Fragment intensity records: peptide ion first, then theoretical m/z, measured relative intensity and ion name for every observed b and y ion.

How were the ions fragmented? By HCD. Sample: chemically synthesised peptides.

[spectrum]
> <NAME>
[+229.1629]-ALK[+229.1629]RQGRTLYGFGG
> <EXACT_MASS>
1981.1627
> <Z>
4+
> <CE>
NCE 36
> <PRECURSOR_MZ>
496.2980
# m/z,Intensität,Zuordnung
133.0608,60,y2
280.1292,7,y3
301.2073,1,b1
309.8883,10,b4(3+)
386.2783,6,b3(2+)
423.6154,1,b7(3+)
457.2979,4,b8(3+)
494.9926,6,b9(3+)
549.3470,20,b10(3+)
556.8688,1,b6(2+)
568.3542,100,b11(3+)
617.3770,27,b12(3+)
636.3842,12,b13(3+)
852.0276,7,b11(2+)
1055.5269,2,y10

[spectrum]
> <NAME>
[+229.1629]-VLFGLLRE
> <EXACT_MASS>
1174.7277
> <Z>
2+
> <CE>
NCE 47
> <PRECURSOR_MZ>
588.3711
# m/z,Intensität,Zuordnung
148.0604,3,y1
304.1616,10,y2
329.2386,72,b1
417.2456,10,y3
442.3227,56,b2
530.3297,5,y4
587.3511,8,y5
589.3911,28,b3
646.4125,100,b4
734.4196,8,y6
759.4966,20,b5
847.5036,14,y7

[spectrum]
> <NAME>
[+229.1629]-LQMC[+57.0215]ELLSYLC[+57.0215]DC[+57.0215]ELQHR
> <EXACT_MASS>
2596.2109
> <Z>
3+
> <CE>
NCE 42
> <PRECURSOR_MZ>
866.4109
# m/z,Intensität,Zuordnung
175.1190,28,y1
312.1779,14,y2
343.2543,20,b1
440.2365,10,y3
471.3128,48,b2
553.3205,17,y4
602.3533,43,b3
682.3631,6,y5
762.3840,26,b4
842.3937,28,y6
891.4266,100,b5
957.4207,12,y7
1004.5106,38,b6
1204.6267,5,b8
1230.5354,9,y9
1393.5988,3,y10
1480.6307,4,y11

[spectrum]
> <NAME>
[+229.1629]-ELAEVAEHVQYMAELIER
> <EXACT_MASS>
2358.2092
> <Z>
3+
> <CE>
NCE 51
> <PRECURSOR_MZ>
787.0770
# m/z,Intensität,Zuordnung
175.1190,25,y1
304.1616,3,y2
359.2128,42,b1
417.2456,2,y3
472.2969,36,b2
530.3297,6,y4
543.3340,44,b3
554.7955,4,b8(2+)
604.3297,1,b9(2+)
659.3723,1,y5
672.3766,100,b4
730.4094,3,y6
771.4450,35,b5
842.4821,22,b6
861.4499,2,y7
971.5247,13,b7
1024.5132,2,y8
1152.5718,2,y9